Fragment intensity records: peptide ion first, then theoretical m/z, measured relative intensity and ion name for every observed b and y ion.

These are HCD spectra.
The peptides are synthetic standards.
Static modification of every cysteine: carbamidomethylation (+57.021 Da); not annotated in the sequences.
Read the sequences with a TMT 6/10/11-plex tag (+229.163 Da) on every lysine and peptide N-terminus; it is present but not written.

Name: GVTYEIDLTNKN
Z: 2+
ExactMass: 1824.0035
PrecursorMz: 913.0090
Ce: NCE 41
mz: [287.192, 386.260, 487.308, 490.319, 604.362, 650.371, 705.409, 779.414, 818.493, 846.982, 892.498, 933.520, 1007.525, 1046.604, 1120.609, 1175.647, 1221.656, 1335.699]
rel: [54, 48, 44, 20, 20, 31, 21, 83, 22, 4, 21, 12, 100, 12, 18, 5, 8, 6]
ann: ["b1", "b2", "b3", "y2", "y3", "b4", "y4", "b5", "y5", "b11++", "b6", "y6", "b7", "y7", "b8", "y8", "b9", "b10"]

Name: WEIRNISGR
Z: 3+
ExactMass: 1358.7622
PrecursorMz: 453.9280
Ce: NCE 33
mz: [175.119, 232.140, 319.172, 351.704, 407.742, 408.246, 416.250, 432.257, 464.764, 472.767, 521.306, 545.292, 546.299, 564.822, 593.333, 658.376]
rel: [6, 3, 12, 1, 8, 100, 9, 7, 6, 3, 2, 35, 20, 4, 8, 3]
ann: ["y1", "y2", "y3", "y6++", "b4++", "y7++", "b1", "y4", "b5++", "y8++", "b6++", "b2", "y5", "b7++", "b8++", "b3"]

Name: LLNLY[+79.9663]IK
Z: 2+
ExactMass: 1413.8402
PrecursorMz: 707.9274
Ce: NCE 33
mz: [343.254, 376.276, 456.338, 489.360, 570.381, 683.465, 732.389, 845.474, 926.495, 959.516, 1039.579, 1072.600]
rel: [100, 79, 74, 30, 43, 24, 34, 32, 21, 54, 19, 51]
ann: ["b1", "y1", "b2", "y2", "b3", "b4", "y3", "y4", "b5", "y5", "b6", "y6"]

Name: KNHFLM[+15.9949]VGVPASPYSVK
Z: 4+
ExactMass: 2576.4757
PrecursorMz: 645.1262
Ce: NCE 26
mz: [376.276, 411.750, 415.911, 419.769, 448.934, 455.266, 467.941, 475.344, 493.303, 539.311, 549.845, 562.376, 623.363, 672.897, 701.407, 725.440, 750.942, 822.492, 834.987, 878.503, 909.524, 1077.614]
rel: [50, 25, 12, 4, 4, 4, 17, 21, 12, 8, 21, 71, 29, 17, 83, 29, 100, 38, 8, 8, 8, 8]
ann: ["y1", "y5++", "b6+++", "b3++", "b7+++", "y6++", "b8+++", "y2", "b4++", "y8++", "b5++", "y3", "b6++", "b7++", "b8++", "y4", "b9++", "y5", "b11++", "b12++", "y6", "y8"]

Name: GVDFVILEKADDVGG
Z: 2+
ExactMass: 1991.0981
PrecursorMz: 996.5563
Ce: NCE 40
mz: [287.192, 386.260, 501.287, 648.355, 730.450, 746.416, 747.424, 765.968, 823.482, 860.508, 880.995, 890.478, 973.592, 1019.521, 1102.635, 1132.605, 1245.689, 1491.826, 1606.853]
rel: [25, 18, 100, 45, 6, 2, 47, 1, 10, 30, 18, 7, 12, 4, 8, 5, 3, 2, 2]
ann: ["b1", "b2", "b3", "b4", "b9++", "y12++", "b5", "b10++", "b11++", "b6", "b12++", "y7", "b7", "y8", "b8", "y9", "y10", "y12", "y13"]

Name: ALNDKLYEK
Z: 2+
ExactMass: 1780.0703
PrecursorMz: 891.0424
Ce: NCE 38
mz: [301.207, 376.276, 414.291, 500.813, 505.318, 528.334, 557.355, 569.865, 627.379, 638.887, 643.361, 668.382, 684.400, 703.408, 740.942, 781.466, 1000.619, 1113.703, 1138.724, 1253.751, 1276.767, 1367.793, 1405.809, 1480.878]
rel: [62, 86, 32, 10, 31, 19, 10, 88, 6, 11, 100, 43, 14, 14, 21, 31, 34, 25, 39, 9, 19, 13, 19, 8]
ann: ["b1", "y1", "b2", "b5++", "y2", "b3", "b6++", "y5++", "y6++", "b7++", "b4", "y3", "y7++", "b8++", "y8++", "y4", "b5", "b6", "y5", "y6", "b7", "y7", "b8", "y8"]

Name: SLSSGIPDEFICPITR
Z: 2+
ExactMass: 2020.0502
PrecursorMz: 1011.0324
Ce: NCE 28
mz: [175.119, 276.167, 317.202, 430.286, 486.303, 517.318, 604.350, 646.334, 661.372, 759.418, 774.456, 871.509, 906.487, 986.536, 1035.529, 1115.578, 1150.556, 1247.609, 1262.647, 1360.693, 1375.731, 1417.714, 1504.746, 1535.761, 1591.778, 1704.863, 1745.898, 1846.946]
rel: [9, 3, 17, 22, 15, 18, 12, 11, 27, 4, 100, 1, 14, 40, 49, 10, 2, 74, 5, 4, 7, 10, 7, 8, 8, 3, 1, 2]
ann: ["y1", "y2", "b1", "b2", "y4", "b3", "b4", "y5", "b5", "y6", "b6", "b7", "y7", "b8", "y8", "b9", "y9", "y10", "b10", "y11", "b11", "y12", "y13", "b12", "y14", "y15", "b14", "b15"]

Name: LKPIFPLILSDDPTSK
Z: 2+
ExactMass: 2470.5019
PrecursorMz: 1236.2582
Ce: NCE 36
mz: [343.254, 376.276, 463.308, 564.355, 661.408, 690.973, 700.512, 776.435, 797.565, 891.462, 906.058, 910.649, 978.494, 1057.717, 1065.135, 1091.578, 1204.662, 1267.854, 1380.938, 1414.799, 1494.022, 1561.867, 1696.081, 1772.004, 1811.108]
rel: [9, 18, 11, 3, 100, 4, 51, 16, 2, 3, 3, 15, 7, 24, 6, 9, 4, 5, 5, 11, 4, 4, 4, 8, 10]
ann: ["b1", "y1", "y2", "y3", "y4", "b8++", "b2", "y5", "b3", "y6", "b12++", "b4", "y7", "b5", "y15++", "y8", "y9", "b7", "b8", "y11", "b9", "y12", "b11", "y14", "b12"]

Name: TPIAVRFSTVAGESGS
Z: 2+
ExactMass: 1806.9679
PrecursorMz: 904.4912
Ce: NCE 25
mz: [250.103, 331.218, 436.167, 507.205, 541.355, 551.335, 601.858, 606.273, 612.392, 651.393, 686.911, 711.460, 715.422, 739.386, 779.943, 823.459, 851.970, 867.561, 941.421, 1097.522, 1196.591, 1267.628, 1301.778, 1372.815, 1477.765]
rel: [4, 100, 4, 9, 6, 1, 3, 2, 5, 10, 12, 5, 4, 5, 64, 28, 31, 4, 2, 2, 2, 3, 3, 3, 22]
ann: ["y3", "b1", "y5", "y6", "b3", "b8++", "b9++", "y7", "b4", "b10++", "b11++", "b5", "b12++", "y15++", "b13++", "b14++", "b15++", "b6", "y10", "y11", "y12", "y13", "b10", "b11", "y15"]